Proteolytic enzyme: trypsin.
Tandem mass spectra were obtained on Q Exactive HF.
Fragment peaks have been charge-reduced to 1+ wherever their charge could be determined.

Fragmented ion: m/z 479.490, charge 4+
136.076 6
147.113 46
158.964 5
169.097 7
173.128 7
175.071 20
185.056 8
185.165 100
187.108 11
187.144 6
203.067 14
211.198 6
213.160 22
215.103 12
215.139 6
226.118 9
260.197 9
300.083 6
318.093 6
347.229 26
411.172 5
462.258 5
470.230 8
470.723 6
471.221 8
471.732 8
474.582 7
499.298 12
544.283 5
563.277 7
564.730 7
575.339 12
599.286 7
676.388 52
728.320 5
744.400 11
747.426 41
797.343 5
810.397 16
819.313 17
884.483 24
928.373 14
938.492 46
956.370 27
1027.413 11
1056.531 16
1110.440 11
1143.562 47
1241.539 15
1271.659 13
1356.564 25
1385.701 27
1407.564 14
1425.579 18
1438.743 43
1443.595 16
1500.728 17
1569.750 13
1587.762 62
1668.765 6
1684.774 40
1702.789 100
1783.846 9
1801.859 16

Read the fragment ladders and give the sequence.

A neutral mass of 1913.931 Da follows from the precursor at m/z 479.490 with charge 4+.

y ions: C-terminus first, starting mass water plus a proton (19.018):
y1 147.113: +128.095 = K
y2 260.197: +113.084 = L/I
y3 347.229: +87.032 = S
y4 462.258: +115.029 = D
y5 575.339: +113.081 = L/I
y6 676.388: +101.049 = T
y7 747.426: +71.038 = A
y8 884.483: +137.057 = H
y10 1056.531: +172.048 = a gap, perhaps D + G
y11 1143.562: +87.031 = S
y12 1271.659: +128.097 = K
y13 1385.701: +114.042 = N
y14 1500.728: +115.027 = D
y15 1587.762: +87.034 = S
y16 1702.789: +115.027 = D
y17 1801.859: +99.070 = V
Remaining mass between the last y ion and MH+: 113.08 = L/I

Putting the steps together: LVDSDNKS[172.048]HATLDSLK. This is not a full sequence. Leu and Ile weigh the same, so both are written L.

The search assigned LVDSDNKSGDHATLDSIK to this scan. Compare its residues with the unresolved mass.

Gap 172.048 -> GD (172.048)
The peptide's calculated mass is 1913.933 Da.

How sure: 0.99
Peak annotations: 147.11 y1 | 175.07 internal DS-CO | 185.06 internal DS-H2O | 185.17 a2 | 187.11 internal VD-CO | 187.14 internal TL-CO | 203.07 internal DS | 213.16 b2 | 215.10 internal VD | 215.14 internal TL | 260.20 y2 | 300.08 internal DSD-H2O | 318.09 internal DSD | 347.23 y3 | 462.26 y4 | 563.28 y11-H2O++ | 575.34 y5 | 676.39 y6 | 747.43 y7 | 884.48 y8 | 1056.53 y10 | 1143.56 y11 | 1271.66 y12 | 1385.70 y13 | 1500.73 y14 | 1569.75 y15-H2O | 1587.76 y15 | 1684.77 y16-H2O | 1702.79 y16 | 1783.85 y17-H2O | 1801.86 y17